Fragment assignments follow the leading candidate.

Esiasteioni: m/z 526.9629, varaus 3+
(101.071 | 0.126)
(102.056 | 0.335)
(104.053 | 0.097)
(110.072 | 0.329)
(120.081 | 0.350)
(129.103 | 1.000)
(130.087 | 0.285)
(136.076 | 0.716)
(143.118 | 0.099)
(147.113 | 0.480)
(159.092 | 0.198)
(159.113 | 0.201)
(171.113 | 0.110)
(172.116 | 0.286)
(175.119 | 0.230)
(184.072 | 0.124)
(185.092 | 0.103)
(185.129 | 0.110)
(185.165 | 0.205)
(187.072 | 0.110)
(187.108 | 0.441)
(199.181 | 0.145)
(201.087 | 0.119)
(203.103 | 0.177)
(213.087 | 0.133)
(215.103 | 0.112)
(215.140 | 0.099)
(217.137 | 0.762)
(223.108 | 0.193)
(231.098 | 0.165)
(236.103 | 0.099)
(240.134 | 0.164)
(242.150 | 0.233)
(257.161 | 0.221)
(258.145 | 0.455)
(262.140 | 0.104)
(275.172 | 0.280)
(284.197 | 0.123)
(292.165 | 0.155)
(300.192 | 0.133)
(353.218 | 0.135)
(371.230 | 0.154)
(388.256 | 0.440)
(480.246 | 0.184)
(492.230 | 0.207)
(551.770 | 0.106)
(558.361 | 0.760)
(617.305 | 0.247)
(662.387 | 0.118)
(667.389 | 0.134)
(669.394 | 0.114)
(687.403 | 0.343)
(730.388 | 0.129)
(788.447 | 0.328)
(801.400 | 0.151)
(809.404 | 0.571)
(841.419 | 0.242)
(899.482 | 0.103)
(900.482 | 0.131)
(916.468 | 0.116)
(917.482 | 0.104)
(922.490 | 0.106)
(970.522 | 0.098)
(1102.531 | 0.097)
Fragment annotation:
129.103: y(1)-H2O
558.361: y(5)
136.076: Y immonium
147.113: y(1)
258.145: y(2)-NH3
388.256: y(3)
687.403: y(6)
102.056: E immonium
788.447: y(7)
130.087: y(1)-NH3
275.172: y(2)
257.161: y(2)-H2O
292.165: b(2)
371.230: y(3)-NH3
300.192: internal SVL
101.071: Q immonium
284.197: internal VLA
662.387: b(6)
669.394: y(6)-H2O
899.482: y(8)-H2O
970.522: y(9)-H2O
Best match: YKSVLAETEGILQK (0.99)
Mods: none; Calculated monoisotopic mass: 1577.8665 Da; Precursor error: +0.3 ppm; Intensity explained: 45%; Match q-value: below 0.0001; From protein: Kinectin (KTN1, Q86UP2); Organism: Homo sapiens; Neutral mass: 1577.867 Da

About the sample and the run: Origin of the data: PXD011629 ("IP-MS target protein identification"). Conditions of this sample: material: SDS-PAGE gel band of immunoprecipitate; treatment: immunoprecipitation with monoclonal antibody; extract: antibody pull-down, in-gel digest. The digestion used trypsin. Method used for fragmentation: HCD.